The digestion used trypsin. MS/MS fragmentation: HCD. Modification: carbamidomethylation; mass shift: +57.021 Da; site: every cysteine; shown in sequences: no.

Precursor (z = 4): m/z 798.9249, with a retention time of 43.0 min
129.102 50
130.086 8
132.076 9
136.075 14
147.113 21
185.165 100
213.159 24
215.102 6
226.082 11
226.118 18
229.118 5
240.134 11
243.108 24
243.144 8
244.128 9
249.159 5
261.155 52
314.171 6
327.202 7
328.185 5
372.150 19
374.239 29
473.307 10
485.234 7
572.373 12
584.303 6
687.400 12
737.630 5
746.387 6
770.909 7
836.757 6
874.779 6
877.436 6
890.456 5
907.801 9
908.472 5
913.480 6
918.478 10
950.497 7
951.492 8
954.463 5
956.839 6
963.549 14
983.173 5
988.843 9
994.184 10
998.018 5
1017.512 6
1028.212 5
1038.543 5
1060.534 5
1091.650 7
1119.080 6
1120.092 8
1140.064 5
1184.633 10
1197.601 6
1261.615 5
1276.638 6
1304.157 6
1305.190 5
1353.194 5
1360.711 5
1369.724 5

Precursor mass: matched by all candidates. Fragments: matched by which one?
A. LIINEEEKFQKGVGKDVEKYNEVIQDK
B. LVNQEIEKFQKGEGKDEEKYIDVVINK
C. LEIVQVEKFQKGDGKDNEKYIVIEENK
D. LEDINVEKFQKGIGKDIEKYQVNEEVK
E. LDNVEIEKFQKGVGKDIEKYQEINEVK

B

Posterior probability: 0.99
Fragment assignments:
129.102,y1-H2O
130.086,y1-NH3
136.075,imm. Y
147.113,y1
185.165,a2
213.159,b2
215.102,int(DV)
229.118,int(ID)
243.108,int(NQ)
243.144,y2-H2O
244.128,y2-NH3
261.155,y2
314.171,int(DVV)
327.202,b3
328.185,int(IDV)
372.150,int(NQE)
374.239,y3
473.307,y4
485.234,int(NQEI)
572.373,y5
584.303,b5
687.400,y6
913.480,y23(3+)
918.478,y16(2+)
963.549,y8
994.184,y25(3+)
1091.650,y9
1120.092,y19(2+)
1305.190,y22(2+)
1369.724,y23(2+)